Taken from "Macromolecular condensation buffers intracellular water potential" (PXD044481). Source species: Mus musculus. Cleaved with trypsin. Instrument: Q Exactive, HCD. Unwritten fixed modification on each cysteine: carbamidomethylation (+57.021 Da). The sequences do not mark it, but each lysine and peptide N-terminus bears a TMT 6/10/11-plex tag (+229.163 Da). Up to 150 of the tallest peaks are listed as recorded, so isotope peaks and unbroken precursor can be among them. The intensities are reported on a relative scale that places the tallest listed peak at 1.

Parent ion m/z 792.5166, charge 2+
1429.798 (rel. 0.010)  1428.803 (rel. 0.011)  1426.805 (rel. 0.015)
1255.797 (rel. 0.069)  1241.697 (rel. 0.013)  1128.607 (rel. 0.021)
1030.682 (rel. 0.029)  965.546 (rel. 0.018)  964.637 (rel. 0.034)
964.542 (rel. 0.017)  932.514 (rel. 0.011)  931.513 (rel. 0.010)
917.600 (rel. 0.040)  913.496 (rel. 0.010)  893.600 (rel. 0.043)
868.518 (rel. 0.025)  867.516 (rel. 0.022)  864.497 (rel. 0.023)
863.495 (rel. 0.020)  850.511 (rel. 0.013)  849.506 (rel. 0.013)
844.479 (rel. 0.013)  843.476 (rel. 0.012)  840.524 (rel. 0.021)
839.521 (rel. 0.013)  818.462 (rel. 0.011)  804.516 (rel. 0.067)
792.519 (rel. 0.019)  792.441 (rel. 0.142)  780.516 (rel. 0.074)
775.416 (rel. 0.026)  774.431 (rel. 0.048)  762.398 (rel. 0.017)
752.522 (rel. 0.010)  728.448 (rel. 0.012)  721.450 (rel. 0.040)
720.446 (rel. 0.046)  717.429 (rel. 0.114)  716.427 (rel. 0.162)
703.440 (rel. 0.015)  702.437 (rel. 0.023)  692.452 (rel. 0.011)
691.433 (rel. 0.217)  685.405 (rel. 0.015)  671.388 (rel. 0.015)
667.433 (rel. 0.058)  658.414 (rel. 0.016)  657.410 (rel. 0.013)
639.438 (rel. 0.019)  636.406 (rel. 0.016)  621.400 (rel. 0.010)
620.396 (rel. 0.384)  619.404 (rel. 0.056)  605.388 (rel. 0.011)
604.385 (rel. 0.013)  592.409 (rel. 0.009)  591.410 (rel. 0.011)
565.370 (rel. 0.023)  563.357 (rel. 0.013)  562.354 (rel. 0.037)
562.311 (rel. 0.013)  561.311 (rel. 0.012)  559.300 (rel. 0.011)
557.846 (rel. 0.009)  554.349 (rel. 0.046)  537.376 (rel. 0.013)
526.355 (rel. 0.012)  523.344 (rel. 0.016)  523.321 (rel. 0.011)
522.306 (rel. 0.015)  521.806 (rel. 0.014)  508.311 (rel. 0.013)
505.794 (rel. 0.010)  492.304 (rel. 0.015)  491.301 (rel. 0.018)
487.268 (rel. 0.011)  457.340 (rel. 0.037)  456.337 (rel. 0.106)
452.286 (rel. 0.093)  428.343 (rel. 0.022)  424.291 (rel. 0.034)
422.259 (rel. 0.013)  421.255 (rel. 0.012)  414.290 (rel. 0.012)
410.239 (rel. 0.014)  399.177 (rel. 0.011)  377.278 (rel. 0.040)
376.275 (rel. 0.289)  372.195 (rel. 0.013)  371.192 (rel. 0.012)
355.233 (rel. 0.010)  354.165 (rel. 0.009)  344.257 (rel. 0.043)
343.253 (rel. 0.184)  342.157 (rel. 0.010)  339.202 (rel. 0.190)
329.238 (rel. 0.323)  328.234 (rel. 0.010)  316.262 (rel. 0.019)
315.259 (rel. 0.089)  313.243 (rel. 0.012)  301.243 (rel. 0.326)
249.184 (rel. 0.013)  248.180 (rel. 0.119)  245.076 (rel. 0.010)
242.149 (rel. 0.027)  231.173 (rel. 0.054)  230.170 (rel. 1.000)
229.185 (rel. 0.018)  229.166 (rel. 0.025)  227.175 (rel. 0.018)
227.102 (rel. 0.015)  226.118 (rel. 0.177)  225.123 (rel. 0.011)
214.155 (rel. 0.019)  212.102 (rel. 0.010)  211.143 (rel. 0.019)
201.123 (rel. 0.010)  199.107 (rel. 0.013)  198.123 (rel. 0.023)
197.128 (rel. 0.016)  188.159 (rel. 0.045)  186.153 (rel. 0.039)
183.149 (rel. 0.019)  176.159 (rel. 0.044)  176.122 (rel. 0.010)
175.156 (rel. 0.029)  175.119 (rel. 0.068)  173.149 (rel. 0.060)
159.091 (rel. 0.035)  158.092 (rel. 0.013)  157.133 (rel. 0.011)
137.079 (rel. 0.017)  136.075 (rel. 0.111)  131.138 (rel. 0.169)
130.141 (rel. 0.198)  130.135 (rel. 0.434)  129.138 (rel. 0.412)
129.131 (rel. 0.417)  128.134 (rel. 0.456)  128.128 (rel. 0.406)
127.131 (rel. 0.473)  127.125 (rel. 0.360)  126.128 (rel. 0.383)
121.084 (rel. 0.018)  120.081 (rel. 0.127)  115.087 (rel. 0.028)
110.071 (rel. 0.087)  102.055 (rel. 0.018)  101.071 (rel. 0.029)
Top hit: VPQLLIAPFK (0.99)
PTMs: only the fixed ones
Formula: C72[13C]8H132N14[15N]2O16
Theoretical neutral mass: 1583.0216 Da
From protein: Prolyl 4-hydroxylase subunit alpha-2 (P4ha2, Q60716)
Protein positions: 321-330
Residues whose order the peaks leave open: P2-Q3
Peak annotations:
| m/z | ion |
|---|---|
| 376.28 | y1 |
| 523.34 | y2 |
| 620.40 | y3 |
| 691.43 | y4 |
| 804.52 | y5 |
| 917.60 | y6 |
| 1030.68 | y7 |
| 1255.80 | y9 |
| 329.24 | b1 |
| 554.35 | b3 |
| 667.43 | b4 |
| 780.52 | b5 |
| 893.60 | b6 |
| 964.64 | b7 |
| 301.24 | a1 |
| 526.36 | a3 |
| 639.44 | a4 |
| 752.52 | a5 |
| 792.52 | p²⁺ |
| 339.20 | internal PQL |
| 355.23 | internal QLL |
| 452.29 | internal PQLL |
| 565.37 | internal PQLLI |
| 636.41 | internal PQLLIA |
| 101.07 | immonium Q |
| 120.08 | immonium F |
| 230.17 | whole tag |
| 126.13 | reporter |
| 127.13 | reporter |
| 127.13 | reporter |
| 128.13 | reporter |
| 128.13 | reporter |
| 129.13 | reporter |
| 129.14 | reporter |
| 130.14 | reporter |
| 130.14 | reporter |
| 131.14 | reporter |
| 121.08 | immonium F M+1 |
| 231.17 | whole tag M+1 |
| 377.28 | y1 M+1 |
| 621.40 | y3 M+1 |
Looks chimeric with: LLYTFPGWK [z=2] - b2 456.34, y2 562.35, b3 619.40, y4 716.43, b4 720.45, y5 863.50, b5 867.52, y6 964.54